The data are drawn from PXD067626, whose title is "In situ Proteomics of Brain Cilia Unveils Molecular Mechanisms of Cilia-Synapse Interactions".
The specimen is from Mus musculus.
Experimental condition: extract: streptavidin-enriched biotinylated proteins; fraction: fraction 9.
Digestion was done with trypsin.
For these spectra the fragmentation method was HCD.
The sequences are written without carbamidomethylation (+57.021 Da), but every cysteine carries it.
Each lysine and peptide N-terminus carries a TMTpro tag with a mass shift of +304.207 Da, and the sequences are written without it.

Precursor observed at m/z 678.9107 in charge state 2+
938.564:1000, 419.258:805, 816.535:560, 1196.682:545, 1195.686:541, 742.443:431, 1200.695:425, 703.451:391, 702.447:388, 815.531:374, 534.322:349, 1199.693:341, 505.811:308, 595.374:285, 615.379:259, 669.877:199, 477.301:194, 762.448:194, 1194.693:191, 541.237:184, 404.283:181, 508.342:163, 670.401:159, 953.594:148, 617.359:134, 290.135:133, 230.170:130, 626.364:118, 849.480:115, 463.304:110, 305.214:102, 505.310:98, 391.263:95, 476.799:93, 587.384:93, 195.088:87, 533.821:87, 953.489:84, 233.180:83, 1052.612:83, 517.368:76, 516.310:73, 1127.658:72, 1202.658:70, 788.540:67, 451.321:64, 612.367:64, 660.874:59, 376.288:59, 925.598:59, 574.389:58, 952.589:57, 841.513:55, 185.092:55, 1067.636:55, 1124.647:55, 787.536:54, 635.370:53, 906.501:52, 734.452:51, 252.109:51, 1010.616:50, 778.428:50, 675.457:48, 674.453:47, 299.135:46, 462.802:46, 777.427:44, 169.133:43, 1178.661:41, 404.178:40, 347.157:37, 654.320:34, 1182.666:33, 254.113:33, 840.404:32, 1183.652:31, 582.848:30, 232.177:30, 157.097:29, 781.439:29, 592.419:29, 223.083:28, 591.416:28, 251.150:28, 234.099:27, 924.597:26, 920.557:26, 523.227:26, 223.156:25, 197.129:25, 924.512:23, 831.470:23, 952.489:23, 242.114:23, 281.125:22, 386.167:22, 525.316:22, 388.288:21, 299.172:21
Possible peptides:
#1 NPVFSGK (99%)
Elemental formula: C50[13C]14H103N11[15N]4O16; Theoretical neutral mass: 1355.8058 Da; Share of listed intensity explained: 32%; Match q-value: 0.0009; Protein match: G protein-regulated inducer of neurite outgrowth 1 (Gprin1, Q3UNH4); Position in protein: 99-105; Protein's organism: Mus musculus
Peak labels: y6 at 938.56, b1 at 419.26, y4 at 742.44, y3 at 595.37, b3 at 615.38, b4 at 762.45, y2 at 508.34, prec-NH3(2+) at 670.40, b5 at 849.48, intact tag at 305.21, a1 at 391.26, a3 at 587.38, b2 at 516.31, y1 at 451.32, y5 at 841.51, b6 at 906.50, a4 at 734.45, y6-H2O at 920.56, b5-H2O at 831.47